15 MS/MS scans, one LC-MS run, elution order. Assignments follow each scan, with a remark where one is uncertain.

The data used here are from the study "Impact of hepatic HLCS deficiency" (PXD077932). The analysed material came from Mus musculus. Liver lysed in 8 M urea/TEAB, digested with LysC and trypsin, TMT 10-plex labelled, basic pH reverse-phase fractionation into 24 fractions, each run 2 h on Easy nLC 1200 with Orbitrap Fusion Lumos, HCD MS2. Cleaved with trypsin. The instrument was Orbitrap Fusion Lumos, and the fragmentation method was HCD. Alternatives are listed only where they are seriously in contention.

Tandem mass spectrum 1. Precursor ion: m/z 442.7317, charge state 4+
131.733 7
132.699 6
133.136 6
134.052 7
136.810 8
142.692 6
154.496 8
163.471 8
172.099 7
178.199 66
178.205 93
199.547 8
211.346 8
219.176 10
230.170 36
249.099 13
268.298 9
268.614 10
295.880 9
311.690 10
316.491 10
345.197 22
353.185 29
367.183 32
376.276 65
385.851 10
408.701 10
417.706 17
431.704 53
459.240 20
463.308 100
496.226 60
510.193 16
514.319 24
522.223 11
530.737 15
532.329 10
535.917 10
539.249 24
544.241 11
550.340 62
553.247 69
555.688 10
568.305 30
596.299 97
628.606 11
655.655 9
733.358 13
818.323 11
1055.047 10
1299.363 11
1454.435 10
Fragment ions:
376.276: y1
463.308: y2
550.340: y3
345.197: b1
459.240: b2
596.299: b3
733.358: b4
367.183: b4++
431.704: b5++
496.226: b6++
553.247: b7++
532.329: y3-H2O
544.241: b7-H2O++
568.305: a3
510.193: internal HEEN
230.170: cleaved tag
Suggested sequence: [TMT6plex]-N[Deamidated]NHHEENISSK[TMT6plex], good
Precursor error: +1.3 ppm
Backbone bonds with an ion: 10 of 10
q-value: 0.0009
Order not fixed by the main ion series: none

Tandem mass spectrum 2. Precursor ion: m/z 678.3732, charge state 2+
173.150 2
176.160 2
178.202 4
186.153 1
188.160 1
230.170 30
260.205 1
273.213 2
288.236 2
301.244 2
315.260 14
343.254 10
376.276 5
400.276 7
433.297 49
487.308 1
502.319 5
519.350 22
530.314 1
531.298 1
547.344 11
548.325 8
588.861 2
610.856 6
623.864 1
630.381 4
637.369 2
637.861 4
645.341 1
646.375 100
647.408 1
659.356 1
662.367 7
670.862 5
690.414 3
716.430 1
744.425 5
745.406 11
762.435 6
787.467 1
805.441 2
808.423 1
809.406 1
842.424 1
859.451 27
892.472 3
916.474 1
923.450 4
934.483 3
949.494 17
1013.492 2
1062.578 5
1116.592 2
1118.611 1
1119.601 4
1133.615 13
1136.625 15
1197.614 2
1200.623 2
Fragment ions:
376.276: y1
433.297: y2
548.325: y3
662.367: y4
809.406: y5
1013.492: y7
343.254: b1
400.276: b2
547.344: b3
808.423: b5
923.450: b6
530.314: y3-H2O
531.298: y3-NH3
645.341: y4-NH3
745.406: y5-CH4SO
892.472: y6-CH4SO
949.494: y7-CH4SO
630.381: b4-CH4SO
744.425: b5-CH4SO
859.451: b6-CH4SO
916.474: b7-CH4SO
315.260: a1
519.350: a3
646.375: precursor-CH4SO++
230.170: cleaved tag
Suggested sequence: [TMT6plex]-IGFM[Oxidation]NN[Deamidated]GK[TMT6plex], firm
Precursor error: -0.2 ppm
Backbone bonds with an ion: 7 of 7
Order not fixed by the main ion series: none

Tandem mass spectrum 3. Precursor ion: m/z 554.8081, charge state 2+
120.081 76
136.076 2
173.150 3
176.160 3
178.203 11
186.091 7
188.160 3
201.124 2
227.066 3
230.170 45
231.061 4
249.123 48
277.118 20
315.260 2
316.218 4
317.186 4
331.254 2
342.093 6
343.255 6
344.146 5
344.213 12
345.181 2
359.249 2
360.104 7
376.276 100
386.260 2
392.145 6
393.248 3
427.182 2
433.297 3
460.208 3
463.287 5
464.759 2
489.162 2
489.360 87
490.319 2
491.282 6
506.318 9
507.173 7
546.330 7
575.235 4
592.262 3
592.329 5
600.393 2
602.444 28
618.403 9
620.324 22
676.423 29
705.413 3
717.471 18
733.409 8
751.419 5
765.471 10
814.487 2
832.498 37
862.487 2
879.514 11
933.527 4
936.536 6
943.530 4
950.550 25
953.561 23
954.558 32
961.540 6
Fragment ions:
376.276: y1
489.360: y2
602.444: y3
717.471: y4
832.498: y5
961.540: y6
277.118: b2
392.145: b3
507.173: b4
359.249: y1-NH3
814.487: y5-H2O
943.530: y6-H2O
489.162: b4-H2O
249.123: a2
231.061: internal DD
342.093: internal EDD-H2O
344.146: internal DDL
360.104: internal EDD
120.081: imm(F)
230.170: cleaved tag
Suggested sequence: FEDDLIK[TMT6plex], firm
Precursor error: +0.1 ppm
Backbone bonds with an ion: 6 of 6
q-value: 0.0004
Order not fixed by the main ion series: none

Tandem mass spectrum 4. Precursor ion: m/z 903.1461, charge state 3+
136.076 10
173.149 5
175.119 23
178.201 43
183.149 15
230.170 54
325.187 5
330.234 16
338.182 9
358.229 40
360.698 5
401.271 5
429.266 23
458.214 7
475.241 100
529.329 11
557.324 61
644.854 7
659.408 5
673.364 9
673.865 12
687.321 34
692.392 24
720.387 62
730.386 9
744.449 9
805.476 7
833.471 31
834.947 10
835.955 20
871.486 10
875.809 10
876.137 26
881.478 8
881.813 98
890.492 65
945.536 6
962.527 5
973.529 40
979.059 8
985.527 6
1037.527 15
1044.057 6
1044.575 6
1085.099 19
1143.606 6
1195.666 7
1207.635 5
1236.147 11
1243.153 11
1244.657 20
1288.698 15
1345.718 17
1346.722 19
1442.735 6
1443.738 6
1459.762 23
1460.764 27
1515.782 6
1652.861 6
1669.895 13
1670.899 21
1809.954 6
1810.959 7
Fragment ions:
175.119: y1
338.182: y2
475.241: y3
687.321: y5
1044.575: y6
1288.698: y8
644.854: y8++
1345.718: y9
673.364: y9++
1459.762: y10
730.386: y10++
1669.895: y12
358.229: b1
429.266: b2
557.324: b3
720.387: b4
833.471: b5
890.492: b6
1037.527: b7
1515.782: b12
458.214: y3-NH3
1442.735: y10-NH3
1652.861: y12-NH3
1809.954: y14-CH4SO
973.529: b7-CH4SO
330.234: a1
401.271: a2
529.329: a3
692.392: a4
805.476: a5
881.478: precursor-CH4SO+++
325.187: internal PIN
659.408: internal GPFK[TMT6plex]
136.076: imm(Y)
230.170: cleaved tag
673.865: y9++ isotope
881.813: precursor-CH4SO+++ isotope
1346.722: y9 isotope
1443.738: y10-NH3 isotope
1460.764: y10 isotope
1670.899: y12 isotope
1810.959: y14-CH4SO isotope
Suggested sequence: [TMT6plex]-QAQYLGM[Oxidation]PINGPFK[TMT6plex]PDHYR via the M+1 peak, firm
Backbone bonds with an ion: 16 of 18
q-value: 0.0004
Order not fixed by the main ion series: P8-I9, P15-D16

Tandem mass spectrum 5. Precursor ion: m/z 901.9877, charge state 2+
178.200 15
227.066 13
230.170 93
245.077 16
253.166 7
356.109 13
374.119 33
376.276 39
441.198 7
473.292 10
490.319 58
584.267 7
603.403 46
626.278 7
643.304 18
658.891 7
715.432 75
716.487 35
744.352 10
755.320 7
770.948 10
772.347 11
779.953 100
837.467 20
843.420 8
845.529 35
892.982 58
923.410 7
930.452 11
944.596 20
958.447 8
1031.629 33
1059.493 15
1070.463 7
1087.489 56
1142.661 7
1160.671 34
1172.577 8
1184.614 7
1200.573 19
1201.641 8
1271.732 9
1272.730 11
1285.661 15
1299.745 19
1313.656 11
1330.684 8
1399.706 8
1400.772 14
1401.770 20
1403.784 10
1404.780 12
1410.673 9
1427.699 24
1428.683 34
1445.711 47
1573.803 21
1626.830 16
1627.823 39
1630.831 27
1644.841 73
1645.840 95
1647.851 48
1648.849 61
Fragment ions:
376.276: y1
490.319: y2
603.403: y3
716.487: y4
845.529: y5
944.596: y6
1031.629: y7
1160.671: y8
658.891: y9++
715.432: y10++
779.953: y11++
837.467: y12++
245.077: b2
374.119: b3
643.304: b5
772.347: b6
958.447: b8
1087.489: b9
1200.573: b10
1313.656: b11
1427.699: b12
473.292: y2-NH3
1142.661: y8-H2O
1299.745: y9-NH3
770.948: y11-H2O++
227.066: b2-H2O
356.109: b3-H2O
626.278: b5-NH3
755.320: b6-NH3
1070.463: b9-NH3
1410.673: b12-NH3
744.352: a6
930.452: a8
1059.493: a9
1172.577: a10
1285.661: a11
1399.706: a12
892.982: precursor-H2O++
230.170: cleaved tag
Suggested sequence: EDEIRESVEIINK[TMT6plex], firm
Precursor error: -0.9 ppm
Backbone bonds with an ion: 12 of 12
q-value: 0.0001
Order not fixed by the main ion series: none

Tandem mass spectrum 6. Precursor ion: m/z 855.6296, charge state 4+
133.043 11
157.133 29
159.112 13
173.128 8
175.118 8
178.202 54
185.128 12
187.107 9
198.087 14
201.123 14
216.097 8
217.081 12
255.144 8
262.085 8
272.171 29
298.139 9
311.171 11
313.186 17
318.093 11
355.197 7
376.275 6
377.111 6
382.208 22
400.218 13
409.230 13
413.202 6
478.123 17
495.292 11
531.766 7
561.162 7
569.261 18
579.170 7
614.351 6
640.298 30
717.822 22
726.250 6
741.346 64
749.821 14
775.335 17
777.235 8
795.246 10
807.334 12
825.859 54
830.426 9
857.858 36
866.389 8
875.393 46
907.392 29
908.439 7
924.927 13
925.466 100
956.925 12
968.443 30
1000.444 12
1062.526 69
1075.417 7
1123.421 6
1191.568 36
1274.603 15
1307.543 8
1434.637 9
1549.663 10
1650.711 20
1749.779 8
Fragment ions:
175.118: y1
272.171: y2
409.230: y3
569.261: y4
640.298: y5
741.346: y6
925.466: y8
1062.526: y9
531.766: y9++
1191.568: y10
749.821: y12++
807.334: y13++
857.858: y14++
907.392: y15++
956.925: y16++
1000.444: y17++
185.128: b2
313.186: b3
400.218: b4
614.351: b6
830.426: b8
1307.543: b12
255.144: y2-NH3
908.439: y8-NH3
1274.603: y11-CH4SO
1434.637: y12-CH4SO
717.822: y12-CH4SO++
1549.663: y13-CH4SO
775.335: y13-CH4SO++
1650.711: y14-CH4SO
825.859: y14-CH4SO++
1749.779: y15-CH4SO
875.393: y15-CH4SO++
924.927: y16-CH4SO++
968.443: y17-CH4SO++
382.208: b4-H2O
495.292: b5-H2O
157.133: a2
159.112: internal SV-CO
173.128: internal SL-CO
187.107: internal SV
198.087: internal QS-H2O
201.123: internal SL
216.097: internal QS
217.081: internal TD
262.085: internal TC[Carbamidomethyl]
318.093: internal SDD
377.111: internal DTC[Carbamidomethyl]
478.123: internal C[Carbamidomethyl]SDD
133.043: imm(C(cam))
Suggested sequence: AIQSLTDTC[Carbamidomethyl]SDDLSVVTDC[Carbamidomethyl]M[Oxidation]EHALTAC[Carbamidomethyl]HPR, firm
Precursor error: -0.1 ppm
Backbone bonds with an ion: 21 of 29
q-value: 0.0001
Order not fixed by the main ion series: A1-I2, L5-T6, D7-T8, C9-D12, C19-M20, A23-L24

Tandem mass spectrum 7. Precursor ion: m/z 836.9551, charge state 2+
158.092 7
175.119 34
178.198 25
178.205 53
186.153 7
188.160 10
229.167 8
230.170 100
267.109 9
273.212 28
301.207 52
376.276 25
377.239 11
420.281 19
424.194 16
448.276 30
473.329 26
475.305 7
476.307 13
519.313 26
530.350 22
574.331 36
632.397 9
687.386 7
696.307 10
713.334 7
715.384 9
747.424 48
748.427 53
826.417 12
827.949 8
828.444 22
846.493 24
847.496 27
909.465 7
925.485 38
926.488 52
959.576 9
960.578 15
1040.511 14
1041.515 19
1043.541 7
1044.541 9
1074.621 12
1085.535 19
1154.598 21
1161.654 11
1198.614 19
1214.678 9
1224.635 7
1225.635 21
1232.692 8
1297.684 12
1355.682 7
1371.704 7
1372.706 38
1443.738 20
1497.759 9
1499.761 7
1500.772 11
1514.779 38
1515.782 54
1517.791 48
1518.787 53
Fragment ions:
175.119: y1
713.334: y6
826.417: y7
925.485: y8
1040.511: y9
1224.635: y11
1371.704: y12
301.207: b1
448.276: b2
519.313: b3
632.397: b4
747.424: b5
846.493: b6
959.576: b7
158.092: y1-NH3
424.194: y3-NH3
696.307: y6-NH3
273.212: a1
420.281: a2
827.949: precursor-NH3++
230.170: cleaved tag
748.427: b5 isotope
828.444: precursor-NH3++ isotope
847.496: b6 isotope
926.488: y8 isotope
960.578: b7 isotope
1041.515: y9 isotope
1225.635: y11 isotope
1372.706: y12 isotope
Suggested sequence: [TMT6plex]-AFALDVINSAHER via the M+1 peak, firm
Backbone bonds with an ion: 8 of 12
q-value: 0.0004
Order not fixed by the main ion series: N8-E12

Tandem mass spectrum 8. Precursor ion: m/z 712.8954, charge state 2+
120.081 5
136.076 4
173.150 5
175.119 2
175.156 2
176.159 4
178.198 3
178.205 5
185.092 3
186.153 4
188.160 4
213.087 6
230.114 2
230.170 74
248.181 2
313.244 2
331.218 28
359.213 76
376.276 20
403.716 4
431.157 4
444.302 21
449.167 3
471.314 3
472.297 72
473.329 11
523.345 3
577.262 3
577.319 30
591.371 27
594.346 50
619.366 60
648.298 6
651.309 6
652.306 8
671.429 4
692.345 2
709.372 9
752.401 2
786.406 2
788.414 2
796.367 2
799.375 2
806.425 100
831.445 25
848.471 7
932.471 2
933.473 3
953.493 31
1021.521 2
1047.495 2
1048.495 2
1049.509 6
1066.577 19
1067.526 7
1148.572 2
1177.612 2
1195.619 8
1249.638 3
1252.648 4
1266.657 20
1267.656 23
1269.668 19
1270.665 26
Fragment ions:
376.276: y1
594.346: y2
709.372: y3
806.425: y4
403.716: y4++
953.493: y5
1066.577: y6
359.213: b1
472.297: b2
619.366: b3
831.445: b5
1049.509: b6
577.319: y2-NH3
692.345: y3-NH3
788.414: y4-H2O
331.218: a1
444.302: a2
591.371: a3
1021.521: a6
185.092: internal PD-CO
213.087: internal PD
431.157: internal PDW[Dioxidation]
120.081: imm(F)
230.170: cleaved tag
Suggested sequence: [TMT6plex]-ELFPDW[Dioxidation]K[TMT6plex], good
Precursor error: +0.7 ppm
Backbone bonds with an ion: 6 of 6
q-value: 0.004
Order not fixed by the main ion series: none

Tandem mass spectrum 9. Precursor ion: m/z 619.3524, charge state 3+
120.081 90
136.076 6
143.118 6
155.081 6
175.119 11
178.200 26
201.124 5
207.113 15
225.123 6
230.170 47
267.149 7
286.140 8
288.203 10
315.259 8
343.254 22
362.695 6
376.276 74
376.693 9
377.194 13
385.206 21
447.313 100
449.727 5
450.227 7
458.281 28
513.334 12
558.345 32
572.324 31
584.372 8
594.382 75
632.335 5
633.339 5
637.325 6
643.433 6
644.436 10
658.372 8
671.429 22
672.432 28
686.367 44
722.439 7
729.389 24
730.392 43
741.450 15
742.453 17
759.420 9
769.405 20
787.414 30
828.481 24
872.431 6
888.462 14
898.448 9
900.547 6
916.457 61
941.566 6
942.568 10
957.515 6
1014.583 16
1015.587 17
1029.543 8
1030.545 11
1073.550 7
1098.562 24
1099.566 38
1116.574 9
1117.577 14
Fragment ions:
175.119: y1
288.203: y2
632.335: y5
729.389: y6
343.254: b1
558.345: b3
671.429: b4
315.259: a1
643.433: a4
230.170: cleaved tag
633.339: y5 isotope
644.436: a4 isotope
672.432: b4 isotope
730.392: y6 isotope
Suggested sequence: [TMT6plex]-LTNILDGGIPNTELR via the M+1 peak, tentative

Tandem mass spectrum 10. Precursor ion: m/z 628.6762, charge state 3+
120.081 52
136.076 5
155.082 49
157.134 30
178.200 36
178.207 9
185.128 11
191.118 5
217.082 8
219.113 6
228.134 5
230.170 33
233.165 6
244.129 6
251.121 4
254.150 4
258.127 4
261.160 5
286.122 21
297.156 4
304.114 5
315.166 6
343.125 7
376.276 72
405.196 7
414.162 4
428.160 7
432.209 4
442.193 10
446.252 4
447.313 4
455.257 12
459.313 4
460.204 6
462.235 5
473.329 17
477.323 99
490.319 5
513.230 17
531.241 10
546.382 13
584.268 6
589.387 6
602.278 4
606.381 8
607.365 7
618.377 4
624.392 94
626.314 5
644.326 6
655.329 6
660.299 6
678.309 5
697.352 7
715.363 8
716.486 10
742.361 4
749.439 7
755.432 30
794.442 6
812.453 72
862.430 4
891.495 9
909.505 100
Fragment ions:
376.276: y1
477.323: y2
624.392: y3
755.432: y4
812.453: y5
909.505: y6
455.257: y6++
185.128: b2
644.326: b7
715.363: b8
862.430: b9
459.313: y2-H2O
606.381: y3-H2O
607.365: y3-NH3
794.442: y5-H2O
891.495: y6-H2O
446.252: y6-H2O++
254.150: b3-H2O
626.314: b7-H2O
697.352: b8-H2O
157.134: a2
155.082: internal PG
191.118: internal AF-CO
217.082: internal SE
219.113: internal AF
228.134: internal GVA
233.165: internal FI-CO
244.129: internal SGV
261.160: internal FI
286.122: internal PGM
304.114: internal SES
315.166: internal SGVA
120.081: imm(F)
230.170: cleaved tag
Suggested sequence: AISESGVAFIPGMFTK[TMT6plex], firm
Precursor error: +0.1 ppm
Backbone bonds with an ion: 10 of 15
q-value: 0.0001
Order not fixed by the main ion series: A1-I2, S3-V7

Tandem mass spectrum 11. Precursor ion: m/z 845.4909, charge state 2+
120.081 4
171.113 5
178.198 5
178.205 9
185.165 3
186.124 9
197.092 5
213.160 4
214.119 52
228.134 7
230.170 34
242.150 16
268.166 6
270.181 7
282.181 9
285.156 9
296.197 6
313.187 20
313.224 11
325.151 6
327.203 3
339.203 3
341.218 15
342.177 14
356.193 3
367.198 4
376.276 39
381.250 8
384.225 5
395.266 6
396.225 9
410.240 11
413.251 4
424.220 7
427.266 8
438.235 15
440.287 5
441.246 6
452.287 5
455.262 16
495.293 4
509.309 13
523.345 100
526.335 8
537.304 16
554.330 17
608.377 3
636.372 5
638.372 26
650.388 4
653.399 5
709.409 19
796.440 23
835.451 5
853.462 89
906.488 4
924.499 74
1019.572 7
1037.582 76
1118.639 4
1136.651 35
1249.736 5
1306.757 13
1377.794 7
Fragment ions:
376.276: y1
523.345: y2
638.372: y3
709.409: y4
796.440: y5
853.462: y6
924.499: y7
1037.582: y8
1136.651: y9
1249.736: y10
1306.757: y11
1377.794: y12
214.119: b2
313.187: b3
384.225: b4
441.246: b5
554.330: b6
653.399: b7
835.451: y6-H2O
906.488: y7-H2O
1019.572: y8-H2O
1118.639: y9-H2O
197.092: b2-NH3
367.198: b4-NH3
424.220: b5-NH3
537.304: b6-NH3
636.372: b7-NH3
186.124: a2
413.251: a5
526.335: a6
171.113: internal VA
185.165: internal LV-CO
213.160: internal LV
228.134: internal VAG
242.150: internal AGL
270.181: internal GLV
285.156: internal NVA
341.218: internal VAGL
342.177: internal NVAG
120.081: imm(F)
230.170: cleaved tag
Suggested sequence: VNVAGLVLAGSADFK[TMT6plex], firm
Precursor error: +0.5 ppm
Backbone bonds with an ion: 13 of 14
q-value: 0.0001
Order not fixed by the main ion series: V1-N2

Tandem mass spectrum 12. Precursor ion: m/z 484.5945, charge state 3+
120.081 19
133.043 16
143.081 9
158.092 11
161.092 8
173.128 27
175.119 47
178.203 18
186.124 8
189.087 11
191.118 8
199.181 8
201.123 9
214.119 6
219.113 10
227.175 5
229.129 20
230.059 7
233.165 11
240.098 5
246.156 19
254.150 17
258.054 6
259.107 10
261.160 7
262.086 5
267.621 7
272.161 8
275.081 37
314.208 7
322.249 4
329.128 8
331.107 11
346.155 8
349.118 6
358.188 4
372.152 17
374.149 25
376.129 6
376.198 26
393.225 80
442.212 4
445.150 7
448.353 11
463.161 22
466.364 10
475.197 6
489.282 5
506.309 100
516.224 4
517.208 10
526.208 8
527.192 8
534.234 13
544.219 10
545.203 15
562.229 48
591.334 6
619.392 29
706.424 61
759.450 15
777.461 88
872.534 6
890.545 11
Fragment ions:
175.119: y1
246.156: y2
393.225: y3
506.309: y4
619.392: y5
706.424: y6
777.461: y7
890.545: y8
189.087: b2
349.118: b3
463.161: b4
562.229: b5
158.092: y1-NH3
229.129: y2-NH3
376.198: y3-NH3
489.282: y4-NH3
759.450: y7-H2O
872.534: y8-H2O
331.107: b3-H2O
445.150: b4-H2O
544.219: b5-H2O
545.203: b5-NH3
161.092: a2
534.234: a5
173.128: internal SL-CO
186.124: internal NV-CO
191.118: internal FA-CO
199.181: internal LI-CO
201.123: internal SL
214.119: internal NV
219.113: internal FA
227.175: internal LI
233.165: internal IF-CO
254.150: internal IAS-H2O
261.160: internal IF
262.086: internal TC[Carbamidomethyl]
272.161: internal IAS
275.081: internal C[Carbamidomethyl]N
314.208: internal SLI
374.149: internal C[Carbamidomethyl]NV
376.129: internal TC[Carbamidomethyl]N
475.197: internal TC[Carbamidomethyl]NV
120.081: imm(F)
133.043: imm(C(cam))
Suggested sequence: STC[Carbamidomethyl]NVIASLIFAR, firm
Precursor error: +1.0 ppm
Backbone bonds with an ion: 11 of 12
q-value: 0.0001
Order not fixed by the main ion series: S1-T2

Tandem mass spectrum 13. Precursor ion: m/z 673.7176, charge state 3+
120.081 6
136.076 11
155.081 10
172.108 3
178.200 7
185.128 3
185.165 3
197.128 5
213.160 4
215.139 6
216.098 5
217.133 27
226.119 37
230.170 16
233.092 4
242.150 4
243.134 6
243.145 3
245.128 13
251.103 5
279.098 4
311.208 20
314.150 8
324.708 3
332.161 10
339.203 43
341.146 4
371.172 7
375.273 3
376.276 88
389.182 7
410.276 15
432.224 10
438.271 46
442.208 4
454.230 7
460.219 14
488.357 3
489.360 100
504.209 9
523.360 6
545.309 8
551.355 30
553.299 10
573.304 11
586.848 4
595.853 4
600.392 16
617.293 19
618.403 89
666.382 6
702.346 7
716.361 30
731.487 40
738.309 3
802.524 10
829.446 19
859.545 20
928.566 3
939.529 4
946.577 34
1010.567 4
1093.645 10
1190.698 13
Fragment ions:
376.276: y1
489.360: y2
618.403: y3
731.487: y4
802.524: y5
859.545: y6
946.577: y7
1093.645: y8
1190.698: y9
595.853: y9++
279.098: b2
504.209: b5
617.293: b6
716.361: b7
829.446: b8
600.392: y3-H2O
928.566: y7-H2O
586.848: y9-H2O++
251.103: a2
155.081: internal PG
185.128: internal AL
185.165: internal LV-CO
213.160: internal LV
215.139: internal LE-CO
216.098: internal SGA
217.133: internal PF-CO
226.119: internal PGA
242.150: internal GAL
243.134: internal LE
245.128: internal PF
314.150: internal PFS-H2O
332.161: internal PFS
339.203: internal PGAL
341.146: internal DPGA
389.182: internal PFSG
438.271: internal PGALV
460.219: internal PFSGA
551.355: internal PGALVI
573.304: internal PFSGAL
120.081: imm(F)
136.076: imm(Y)
230.170: cleaved tag
Suggested sequence: YDPGALVIPFSGALELK[TMT6plex], firm
Precursor error: +0.9 ppm
Backbone bonds with an ion: 13 of 16
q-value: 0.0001
Order not fixed by the main ion series: Y1-D2, P3-A5

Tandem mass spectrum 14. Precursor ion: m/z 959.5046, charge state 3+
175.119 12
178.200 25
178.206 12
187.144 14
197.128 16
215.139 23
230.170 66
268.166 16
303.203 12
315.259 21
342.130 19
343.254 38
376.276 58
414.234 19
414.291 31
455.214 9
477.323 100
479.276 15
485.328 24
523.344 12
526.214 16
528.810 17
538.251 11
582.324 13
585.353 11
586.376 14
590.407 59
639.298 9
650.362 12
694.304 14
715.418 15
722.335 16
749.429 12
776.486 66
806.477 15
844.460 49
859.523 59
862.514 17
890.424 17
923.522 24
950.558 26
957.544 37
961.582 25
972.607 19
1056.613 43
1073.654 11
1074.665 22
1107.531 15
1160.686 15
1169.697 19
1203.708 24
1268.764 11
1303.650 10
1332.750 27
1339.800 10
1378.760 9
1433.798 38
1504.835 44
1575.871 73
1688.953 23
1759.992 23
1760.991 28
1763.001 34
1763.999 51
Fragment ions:
376.276: y1
477.323: y2
590.407: y3
776.486: y4
923.522: y5
215.139: b2
414.234: b4
582.324: b6
1107.531: b11
859.523: y5-CH4SO
972.607: y6-CH4SO
1073.654: y7-CH4SO
1160.686: y8-CH4SO
1378.760: y10-CH4SO
197.128: b2-H2O
268.166: b3-H2O
1303.650: b13-H2O
187.144: a2
342.130: internal PED
455.214: internal PEDL
526.214: internal PSPED
639.298: internal PSPEDL
230.170: cleaved tag
Suggested sequence: LTAQPAPSPEDLTLSMSTIM[Oxidation]WLTK[TMT6plex], good
Precursor error: +0.2 ppm
Backbone bonds with an ion: 9 of 23
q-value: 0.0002
Order not fixed by the main ion series: L1-T2, A3-Q4, P5-A6, P7-D11, L12-I19

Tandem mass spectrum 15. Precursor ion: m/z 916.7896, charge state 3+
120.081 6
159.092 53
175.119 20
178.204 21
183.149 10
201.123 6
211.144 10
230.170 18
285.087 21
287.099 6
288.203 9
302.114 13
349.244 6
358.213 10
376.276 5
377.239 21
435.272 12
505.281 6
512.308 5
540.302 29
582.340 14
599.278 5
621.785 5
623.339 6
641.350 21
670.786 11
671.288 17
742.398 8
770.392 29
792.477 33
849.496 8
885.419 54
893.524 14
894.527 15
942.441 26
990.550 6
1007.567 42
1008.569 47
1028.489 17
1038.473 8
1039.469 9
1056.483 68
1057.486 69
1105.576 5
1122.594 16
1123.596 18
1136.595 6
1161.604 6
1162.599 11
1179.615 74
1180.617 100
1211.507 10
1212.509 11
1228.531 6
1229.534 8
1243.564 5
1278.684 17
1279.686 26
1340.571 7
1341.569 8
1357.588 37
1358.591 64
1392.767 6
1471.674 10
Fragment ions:
175.119: y1
288.203: y2
435.272: y3
582.340: y4
792.477: y6
893.524: y7
1007.567: y8
1122.594: y9
1179.615: y10
1278.684: y11
377.239: b1
540.302: b2
641.350: b3
770.392: b4
885.419: b5
942.441: b6
1056.483: b7
1357.588: b9
1105.576: y9-NH3
1161.604: y10-H2O
1162.599: y10-NH3
623.339: b3-H2O
1038.473: b7-H2O
1340.571: b9-NH3
349.244: a1
512.308: a2
742.398: a4
1028.489: a7
183.149: internal PI-CO
211.144: internal PI
287.099: internal DGN
302.114: internal WD
358.213: internal PIF
505.281: internal PIFF
120.081: imm(F)
159.092: imm(W)
230.170: cleaved tag
894.527: y7 isotope
1008.569: y8 isotope
1039.469: b7-H2O isotope
1057.486: b7 isotope
1123.596: y9 isotope
1180.617: y10 isotope
1279.686: y11 isotope
1341.569: b9-NH3 isotope
Suggested sequence: [TMT6plex]-FYTEDGNWDLVGN[Deamidated]NTPIFFIR, firm
Precursor error: +1.3 ppm
Backbone bonds with an ion: 18 of 20
Order not fixed by the main ion series: W8-D9, P16-I17